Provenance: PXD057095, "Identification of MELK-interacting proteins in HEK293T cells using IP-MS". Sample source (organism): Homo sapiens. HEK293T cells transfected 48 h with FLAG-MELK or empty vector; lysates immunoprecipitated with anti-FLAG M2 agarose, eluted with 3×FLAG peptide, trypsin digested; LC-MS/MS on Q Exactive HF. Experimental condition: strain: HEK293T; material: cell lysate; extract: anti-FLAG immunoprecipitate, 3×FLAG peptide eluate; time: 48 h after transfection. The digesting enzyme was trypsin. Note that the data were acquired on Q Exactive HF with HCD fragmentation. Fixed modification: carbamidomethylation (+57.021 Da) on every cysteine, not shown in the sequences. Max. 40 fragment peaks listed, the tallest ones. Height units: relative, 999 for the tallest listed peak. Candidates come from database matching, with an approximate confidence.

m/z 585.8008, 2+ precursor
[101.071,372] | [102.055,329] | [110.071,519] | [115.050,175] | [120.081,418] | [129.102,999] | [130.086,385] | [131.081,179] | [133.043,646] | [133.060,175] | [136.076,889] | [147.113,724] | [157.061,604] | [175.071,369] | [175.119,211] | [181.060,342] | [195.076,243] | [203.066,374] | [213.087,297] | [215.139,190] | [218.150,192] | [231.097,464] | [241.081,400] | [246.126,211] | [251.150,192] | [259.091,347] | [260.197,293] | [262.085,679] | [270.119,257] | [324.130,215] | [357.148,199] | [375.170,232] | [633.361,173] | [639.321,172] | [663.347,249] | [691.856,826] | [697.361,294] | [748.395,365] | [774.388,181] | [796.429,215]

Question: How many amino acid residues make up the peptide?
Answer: Residues: 10.

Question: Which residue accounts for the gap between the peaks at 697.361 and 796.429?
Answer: The gap is 99.068, which matches valine (V), residue mass 99.068.

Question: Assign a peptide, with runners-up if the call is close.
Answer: NM(+15.99)LVLNLSHN
Confidence in the match: 99%
Next best: none found

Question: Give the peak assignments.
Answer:
y1	133.060
y2	270.119
y3	357.148
y6	697.361
y7	796.429
b2	262.085
b3	375.170
y1-18	115.050
immonium H	110.071

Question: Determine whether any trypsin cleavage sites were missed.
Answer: None present.

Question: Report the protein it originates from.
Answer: Protein flightless-1 homolog (FLII, Q13045), residues 128 to 137.

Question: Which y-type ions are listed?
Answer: y1, y2, y3, y6 and y7.